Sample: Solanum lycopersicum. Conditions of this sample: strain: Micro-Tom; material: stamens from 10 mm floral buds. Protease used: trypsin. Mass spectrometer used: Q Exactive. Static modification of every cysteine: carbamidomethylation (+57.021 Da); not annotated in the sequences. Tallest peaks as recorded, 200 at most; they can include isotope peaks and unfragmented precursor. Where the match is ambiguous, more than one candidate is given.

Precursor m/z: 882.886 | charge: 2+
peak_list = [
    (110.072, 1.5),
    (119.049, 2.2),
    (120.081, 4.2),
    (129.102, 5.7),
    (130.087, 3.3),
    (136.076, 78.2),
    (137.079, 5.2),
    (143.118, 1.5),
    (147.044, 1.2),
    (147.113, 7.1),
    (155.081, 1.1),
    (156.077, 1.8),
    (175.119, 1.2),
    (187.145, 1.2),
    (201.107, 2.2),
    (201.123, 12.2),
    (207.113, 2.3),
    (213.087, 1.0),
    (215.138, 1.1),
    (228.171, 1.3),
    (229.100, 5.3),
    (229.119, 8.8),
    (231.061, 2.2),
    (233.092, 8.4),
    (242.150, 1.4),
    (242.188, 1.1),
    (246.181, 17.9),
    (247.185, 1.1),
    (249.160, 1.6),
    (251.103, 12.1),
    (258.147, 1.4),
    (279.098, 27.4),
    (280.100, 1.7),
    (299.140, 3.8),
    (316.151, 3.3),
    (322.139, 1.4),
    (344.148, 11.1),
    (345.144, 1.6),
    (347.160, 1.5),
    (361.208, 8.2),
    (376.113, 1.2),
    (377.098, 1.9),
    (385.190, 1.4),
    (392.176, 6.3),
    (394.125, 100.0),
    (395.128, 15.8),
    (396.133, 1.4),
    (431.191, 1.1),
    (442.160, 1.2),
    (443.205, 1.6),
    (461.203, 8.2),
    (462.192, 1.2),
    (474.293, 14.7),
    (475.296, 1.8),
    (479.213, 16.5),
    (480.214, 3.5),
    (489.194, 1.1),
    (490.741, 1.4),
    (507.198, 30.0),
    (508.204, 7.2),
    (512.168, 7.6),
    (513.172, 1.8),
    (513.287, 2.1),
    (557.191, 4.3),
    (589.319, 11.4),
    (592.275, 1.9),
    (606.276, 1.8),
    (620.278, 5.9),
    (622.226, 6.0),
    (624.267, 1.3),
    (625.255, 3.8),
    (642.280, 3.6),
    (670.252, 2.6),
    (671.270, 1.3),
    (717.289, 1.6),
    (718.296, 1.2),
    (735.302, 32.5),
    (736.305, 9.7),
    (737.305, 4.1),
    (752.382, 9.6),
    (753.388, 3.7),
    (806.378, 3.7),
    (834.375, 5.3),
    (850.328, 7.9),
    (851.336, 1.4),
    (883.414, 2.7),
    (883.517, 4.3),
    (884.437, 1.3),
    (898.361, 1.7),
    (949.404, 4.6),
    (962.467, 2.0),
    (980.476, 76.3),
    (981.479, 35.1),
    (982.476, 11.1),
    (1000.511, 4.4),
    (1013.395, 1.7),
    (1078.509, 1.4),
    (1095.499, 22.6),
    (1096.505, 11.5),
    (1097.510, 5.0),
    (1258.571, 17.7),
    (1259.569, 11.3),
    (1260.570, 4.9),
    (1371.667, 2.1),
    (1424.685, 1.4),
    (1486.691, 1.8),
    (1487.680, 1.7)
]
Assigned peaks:
129.10  y1-H2O
130.09  y1-NH3
136.08  immonium Y
137.08  immonium Y 13C
147.11  y1
201.11  int PM-CO
201.12  int DL-CO
213.09  int DP
228.17  y2-H2O
229.10  int PM
229.12  int DL
231.06  int DD
246.18  y2
247.19  y2 13C
251.10  a2
279.10  b2
280.10  b2 13C
344.15  int DDL
361.21  y3
376.11  b3-H2O
394.13  b3
395.13  b3 13C
396.13  b3 13C2
474.29  y4
475.30  y4 13C
489.19  b4-H2O
490.74  y8++
589.32  y5
620.28  int PMYDL
735.30  int PMYDLD
736.31  int PMYDLD 13C
737.31  int PMYDLD 13C2
752.38  y6
753.39  y6 13C
962.47  y8-H2O
980.48  y8
981.48  y8 13C
982.48  y8 13C2
1013.40  b8
1095.50  y9
1096.51  y9 13C
1097.51  y9 13C2
1258.57  y10
1259.57  y10 13C
1260.57  y10 13C2
1486.69  y12
Best hit: YDDLYDPMYDLDVK - 99%
Modified residues: none; Molecular formula: C80H113N15O28S; Calculated monoisotopic mass: 1763.7600 Da; Matched intensity: 75%; Bond coverage: 11 of 13; Source protein: Cytochrome b-c1 complex subunit 7 (LOC101262441, A0A3Q7IKC4); Protein positions: 36-49; Protein's organism: Solanum lycopersicum; Measured neutral mass: 1763.757 Da